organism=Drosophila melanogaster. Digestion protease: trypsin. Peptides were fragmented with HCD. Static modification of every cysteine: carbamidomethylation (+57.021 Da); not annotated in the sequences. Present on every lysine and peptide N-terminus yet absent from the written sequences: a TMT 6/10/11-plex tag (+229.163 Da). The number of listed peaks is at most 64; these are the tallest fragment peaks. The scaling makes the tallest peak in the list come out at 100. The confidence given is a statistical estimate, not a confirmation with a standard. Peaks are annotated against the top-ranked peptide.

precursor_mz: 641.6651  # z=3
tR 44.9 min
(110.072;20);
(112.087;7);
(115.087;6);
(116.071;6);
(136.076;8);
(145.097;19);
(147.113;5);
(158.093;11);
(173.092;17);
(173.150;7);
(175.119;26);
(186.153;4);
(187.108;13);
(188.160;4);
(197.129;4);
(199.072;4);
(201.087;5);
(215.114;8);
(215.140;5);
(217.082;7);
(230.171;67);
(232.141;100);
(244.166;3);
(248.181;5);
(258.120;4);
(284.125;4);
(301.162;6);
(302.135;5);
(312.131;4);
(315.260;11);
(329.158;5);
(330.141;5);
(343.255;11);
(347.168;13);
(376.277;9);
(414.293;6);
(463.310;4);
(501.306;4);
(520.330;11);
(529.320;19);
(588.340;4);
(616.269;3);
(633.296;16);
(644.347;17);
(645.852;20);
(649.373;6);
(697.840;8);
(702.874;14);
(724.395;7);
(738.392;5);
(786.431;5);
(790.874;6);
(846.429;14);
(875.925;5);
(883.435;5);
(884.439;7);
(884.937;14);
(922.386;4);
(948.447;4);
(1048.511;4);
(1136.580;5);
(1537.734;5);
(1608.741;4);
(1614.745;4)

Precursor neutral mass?
Result 1921.973 Da; calc: (m/z − 1.00728) × 3.

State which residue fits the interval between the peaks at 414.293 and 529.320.
Observed 115.027, residue mass 115.027, matched to aspartate (D).

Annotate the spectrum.
175.119 -> y1 +R | 232.141 -> y2 +G | 347.168 -> y3 +N(+0.98) | 633.296 -> y6 +NAT | 922.386 -> y9 +SSD | 697.840 -> y11++ +DK | 790.874 -> y13++ +AD | 343.255 -> b1 +I | 414.293 -> b2 +A | 529.320 -> b3 +D | 644.347 -> b4 +D | 501.306 -> b5++ +K | 588.340 -> b7++ +SS | 645.852 -> b8++ +D | 702.874 -> b9++ +N | 738.392 -> b10++ +A | 846.429 -> b12++ +TN(+0.98) | 158.093 -> y1-NH3 | 215.114 -> y2-NH3 | 329.158 -> y3-H2O | 330.141 -> y3-NH3 | 616.269 -> y6-NH3 | 315.260 -> a1 | 145.097 -> internal AT-CO | 173.092 -> internal AT | 199.072 -> internal TN(+0.98)-H2O | 217.082 -> internal TN(+0.98) | 112.087 -> imm(R-NH3) | 230.171 -> whole tag

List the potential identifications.
IADDKSSDNATN(+0.98)GR, very strong

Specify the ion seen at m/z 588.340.
The ion b7++ accounts for m/z 588.340: the first 7 residues (IADDKSS), charge 2+.

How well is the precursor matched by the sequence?
The error is -0.6 ppm, given a calculated m/z of 641.6655.